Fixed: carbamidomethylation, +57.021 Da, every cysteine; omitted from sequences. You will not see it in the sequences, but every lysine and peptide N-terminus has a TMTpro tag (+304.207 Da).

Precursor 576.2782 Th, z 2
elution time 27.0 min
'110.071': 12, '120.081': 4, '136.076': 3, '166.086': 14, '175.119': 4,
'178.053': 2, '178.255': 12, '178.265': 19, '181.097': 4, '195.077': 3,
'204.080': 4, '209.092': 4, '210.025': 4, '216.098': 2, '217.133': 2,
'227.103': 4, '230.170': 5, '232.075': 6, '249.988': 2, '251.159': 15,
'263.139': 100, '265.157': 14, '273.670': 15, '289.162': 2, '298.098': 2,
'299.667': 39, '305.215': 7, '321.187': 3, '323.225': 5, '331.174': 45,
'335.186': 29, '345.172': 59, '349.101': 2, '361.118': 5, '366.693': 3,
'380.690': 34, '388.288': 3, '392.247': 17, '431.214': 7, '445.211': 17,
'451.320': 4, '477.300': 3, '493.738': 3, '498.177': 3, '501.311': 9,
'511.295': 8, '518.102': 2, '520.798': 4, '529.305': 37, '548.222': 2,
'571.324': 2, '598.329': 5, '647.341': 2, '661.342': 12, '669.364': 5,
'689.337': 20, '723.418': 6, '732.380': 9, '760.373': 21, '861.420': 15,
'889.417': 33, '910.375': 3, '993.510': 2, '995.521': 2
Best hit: SHCAEPF, almost certain
Molecular formula: C44[13C]7H75N11[15N]2O15S
Monoisotopic mass: 1150.5402 Da
Mass error: +1.4 ppm
Share of listed intensity explained: 54%
Bonds covered: 6 of 6
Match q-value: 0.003
Protein match: NADH dehydrogenase [ubiquinone] 1 alpha subcomplex subunit 8 (Ndufa8, Q9DCJ5)
Taxon: Mus musculus
Observed mass: 1150.542 Da
Residues the ladder does not order: none
Peak identities: Imm-H 110.071 | Imm-F 120.081 | y1 166.086 | internal CA-CO 204.080 | internal EP-H2O 209.092 | internal EP 227.103 | internal CA 232.075 | y2 263.139 | internal HC 298.098 | intact tag 305.215 | internal CAE 361.118 | b4(2+) 380.690 | b1 392.247 | b5(2+) 445.211 | b6(2+) 493.738 | internal HCAE 498.177 | a2 501.311 | b2-H2O 511.295 | b2 529.305 | a3 661.342 | b3 689.337 | a4 732.380 | b4 760.373 | a5 861.420 | b5 889.417

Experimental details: Organism: Mus musculus. Sample details: material: heart. The digest was prepared with trypsin. Fragment spectra were generated by HCD and measured on Orbitrap Fusion Lumos.